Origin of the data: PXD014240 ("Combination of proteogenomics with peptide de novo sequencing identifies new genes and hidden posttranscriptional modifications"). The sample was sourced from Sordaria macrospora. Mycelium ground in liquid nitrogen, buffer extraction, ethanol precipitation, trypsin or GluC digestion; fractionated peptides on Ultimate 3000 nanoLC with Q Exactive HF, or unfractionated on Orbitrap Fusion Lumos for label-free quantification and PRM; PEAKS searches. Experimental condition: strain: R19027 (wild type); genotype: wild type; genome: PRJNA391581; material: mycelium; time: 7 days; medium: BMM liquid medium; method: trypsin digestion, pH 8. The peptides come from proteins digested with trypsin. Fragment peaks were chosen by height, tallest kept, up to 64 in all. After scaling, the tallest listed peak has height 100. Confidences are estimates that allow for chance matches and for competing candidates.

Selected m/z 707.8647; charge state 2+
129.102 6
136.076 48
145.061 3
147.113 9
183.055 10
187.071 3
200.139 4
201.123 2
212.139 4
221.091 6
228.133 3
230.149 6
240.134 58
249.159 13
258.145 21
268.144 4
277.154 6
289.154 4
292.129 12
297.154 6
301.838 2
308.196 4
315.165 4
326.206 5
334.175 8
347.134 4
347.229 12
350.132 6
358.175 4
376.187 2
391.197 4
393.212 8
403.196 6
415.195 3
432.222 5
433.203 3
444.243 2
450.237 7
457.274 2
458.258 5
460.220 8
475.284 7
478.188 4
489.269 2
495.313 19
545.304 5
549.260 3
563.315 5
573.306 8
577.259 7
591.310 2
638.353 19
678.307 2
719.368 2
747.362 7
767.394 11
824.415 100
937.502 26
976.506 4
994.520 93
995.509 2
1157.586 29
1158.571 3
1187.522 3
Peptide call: GSLYGIGEYQVTK
Estimated probability: 99%
Modified residues: none; Chemical formula: C64H99N15O21; Precursor error: +0.6 ppm; Explained intensity: 80%; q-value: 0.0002; Source protein: Succinate-semialdehyde dehydrogenase (SMACR_00212, A0A8S9A7Z7); Observed mass: 1413.715 Da; Specificity: one end was not made by the enzyme
Assignments: 129.102 (y1-18), 136.076 (imm. Y), 145.061 (b2), 147.113 (y1), 187.071 (internal GE), 200.139 (internal QV-28), 201.123 (internal SL), 221.091 (internal YG), 228.133 (internal QV), 230.149 (a3), 240.134 (b3-18), 249.159 (internal LY-28), 258.145 (b3), 277.154 (internal LY), 292.129 (internal YQ), 334.175 (internal LYG), 347.229 (y3), 350.132 (internal GEY), 391.197 (internal YQV), 403.196 (b4-18), 457.274 (y4-18), 458.258 (y4-17), 460.220 (b5-18), 475.284 (y4), 563.315 (a6), 573.306 (b6-18), 591.310 (b6), 638.353 (y5), 767.394 (y6), 824.415 (y7), 937.502 (y8), 976.506 (y9-18), 994.520 (y9), 1157.586 (y10)